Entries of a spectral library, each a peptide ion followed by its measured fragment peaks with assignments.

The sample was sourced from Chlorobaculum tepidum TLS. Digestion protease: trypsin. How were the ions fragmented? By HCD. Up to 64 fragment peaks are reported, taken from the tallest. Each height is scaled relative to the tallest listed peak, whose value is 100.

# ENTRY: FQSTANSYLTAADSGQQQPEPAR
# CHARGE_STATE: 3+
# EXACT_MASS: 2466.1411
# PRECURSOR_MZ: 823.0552
ProductMz|Rel. Int.|label
569.304|100|y5
343.208|56|y3
1097.531|33|y10
825.419|31|y7
276.134|28|b2
1212.555|28|y11
1283.598|25|y12
697.361|20|y6
1455.662|18|y14
1354.623|18|y13
1010.504|16|y9
326.183|16|y3-NH3
452.223|14|
881.370|13|b8-H2O
259.107|13|b2-NH3
257.124|13|int(QQ)
508.252|13|
953.485|13|y8
1138.141|12|
1002.450|12|
300.155|12|
1002.571|12|
1824.695|12|
794.414|12|
934.474|11|
450.271|11|
340.179|11|y6-H2O^2
529.240|10|
201.123|10|
400.923|10|
295.596|10|
329.469|9|
//
Chance of being right: 99%

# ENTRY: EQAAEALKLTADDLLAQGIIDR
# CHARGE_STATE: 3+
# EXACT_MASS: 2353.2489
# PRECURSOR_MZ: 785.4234
ProductMz|Rel. Int.|label
772.434|100|y7
573.337|52|y5
885.519|51|y8
701.397|37|y6
240.098|36|b2-H2O
311.136|35|b3-H2O
1338.664|23|b13-H2O
258.109|20|b2
382.173|20|b4-H2O
403.231|18|y3
1400.751|17|y13
272.125|15|int(AAE)
1299.696|14|y12
757.411|14|y14^2
644.328|13|
684.372|13|y6-NH3
998.604|13|y9
582.254|12|b6-H2O
1513.833|12|y14
1228.656|11|y11
201.087|10|int(AE)
1356.668|10|b13
343.161|10|int(AAEA)
1113.633|10|y10
770.387|10|
828.448|9|
290.147|9|y2
329.146|8|b3
201.123|8|int(DL-CO)
241.082|8|b2-NH3
273.120|8|y2-NH3
721.356|8|
737.401|8|
936.517|7|b9-H2O
185.128|7|int(AL)
511.215|7|b5-H2O
655.355|6|
957.494|6|
200.103|6|int(QA)
229.118|6|int(DL)
516.316|6|y4
678.837|6|b13^2
1099.568|6|
283.141|6|
529.299|6|
1049.083|5|y20^2
212.103|5|
772.511|5|
400.185|5|b4
870.500|5|
302.099|5|int(ADD)
695.340|5|b7-H2O
242.187|5|int(LK)
697.424|4|
1028.530|4|
713.353|4|b7
257.124|4|int(AQG)
227.103|4|
213.087|4|
456.246|4|
1026.996|4|
516.235|4|
954.529|4|b9
1395.867|4|
//
Chance of being right: 99%

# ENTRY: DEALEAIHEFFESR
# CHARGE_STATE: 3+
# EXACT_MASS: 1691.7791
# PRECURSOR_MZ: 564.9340
ProductMz|Rel. Int.|label
217.082|100|a2
245.077|93|b2
951.431|89|y7
814.372|70|y6
476.220|55|y7^2
685.330|42|y5
262.151|35|y2
181.061|32|
314.171|30|int(EAL)
632.801|25|y10^2
724.861|24|y12^2
316.114|24|b3
623.796|20|y10-H2O^2
689.343|20|y11^2
1064.515|20|y8
385.208|18|int(ALEA)
185.128|18|int(AL)
199.071|17|
1135.551|16|y9
568.280|15|y9^2
243.134|15|int(LE)
538.262|12|y4
1264.592|11|y10
267.109|10|int(HE)
201.087|10|int(EA)
532.762|10|y8^2
322.187|8|int(AIH)
451.230|6|int(EAIH)
796.361|6|y6-H2O
251.150|6|int(IH)
391.194|5|y3
215.139|5|int(LE-CO)
635.352|5|
690.287|4|
239.114|4|int(HE-CO)
934.404|4|y7-NH3
200.055|4|
580.271|4|
298.103|4|b3-H2O
380.193|4|int(IHE)
433.219|3|
185.056|3|
270.108|3|
458.209|3|
764.394|3|
470.297|3|
277.118|3|int(EF)
1187.568|3|
245.125|3|y2-NH3
342.166|3|
367.198|3|
296.161|3|int(EAL-H2O)
223.155|2|int(IH-CO)
498.293|2|
874.403|2|
550.762|2|
183.076|2|int(EA-H2O)
414.178|2|int(HEF)
182.045|2|
357.215|2|
324.156|2|
561.249|2|int(HEFF)
249.098|2|int(HE-H2O)
281.076|2|
//
Chance of being right: 99%

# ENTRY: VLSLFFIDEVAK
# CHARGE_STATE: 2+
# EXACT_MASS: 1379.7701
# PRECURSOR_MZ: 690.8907
ProductMz|Rel. Int.|label
185.165|100|a2
968.508|84|y8
1168.624|78|y10
821.440|66|y7
213.160|61|b2
282.181|45|b3-H2O
201.123|38|y2-NH3
300.192|31|b3
674.372|30|y6
1112.656|25|
860.418|25|
561.288|25|y5
1081.591|21|y9
348.192|19|int(SLF)
446.261|17|y4
218.150|15|y2
328.114|13|
892.562|13|
492.282|13|
344.145|13|int(DEV)
747.334|12|
316.151|12|
317.219|12|y3
796.419|12|
556.832|10|
505.231|10|int(FIDE)
441.198|10|
295.144|10|int(FF)
245.077|10|int(DE)
296.197|10|
495.261|10|int(SLFF)
1015.601|9|
267.149|9|int(FF-CO)
228.134|8|
358.162|8|int(IDE)
233.165|8|int(LF-CO)
261.160|8|int(LF)
652.299|8|
604.298|7|
367.271|7|
577.299|7|
268.166|7|
1179.650|7|
395.266|7|b4-H2O
672.465|7|
1281.704|7|y11
376.188|7|int(FID)
959.484|7|
523.255|7|int(FFID)
229.118|7|int(ID)
559.381|7|
330.181|7|int(SLF-H2O)
554.282|7|
832.424|7|
723.371|6|
408.227|6|int(LFF)
837.453|6|
197.129|6|
900.576|6|
457.229|6|int(IDEV)
736.389|6|
623.305|5|
428.250|5|y4-H2O
204.134|5|
//
Chance of being right: 99%

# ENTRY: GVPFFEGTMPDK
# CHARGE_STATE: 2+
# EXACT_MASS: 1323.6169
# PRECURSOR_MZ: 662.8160
ProductMz|Rel. Int.|label
924.412|100|y8
217.133|82|int(PF-CO)
359.192|73|y3
1071.481|58|y9
245.128|44|int(PF)
584.770|43|y10^2
777.344|32|y7
648.302|32|y6
215.139|20|
1168.531|17|y10
645.322|12|
197.128|12|int(VP)
611.788|12|
490.233|11|y4
392.197|10|int(PFF)
201.123|10|
579.791|10|
262.139|10|y2
521.240|9|int(PFFE)
792.336|9|
445.204|8|
341.181|8|y3-H2O
243.133|8|
213.087|8|int(PD)
632.336|7|
287.135|7|
579.281|7|
734.352|7|b7
546.300|7|
225.122|7|
269.123|7|
1002.529|7|
358.172|6|
700.804|6|
611.280|6|
852.456|6|
810.348|6|
1235.352|6|
591.278|6|y5
378.130|6|
724.220|6|
360.867|6|
319.761|5|
304.163|5|
556.226|5|
391.902|5|
538.231|5|
238.155|4|
199.180|4|
184.632|4|
187.086|4|
189.501|4|
//
Chance of being right: 99%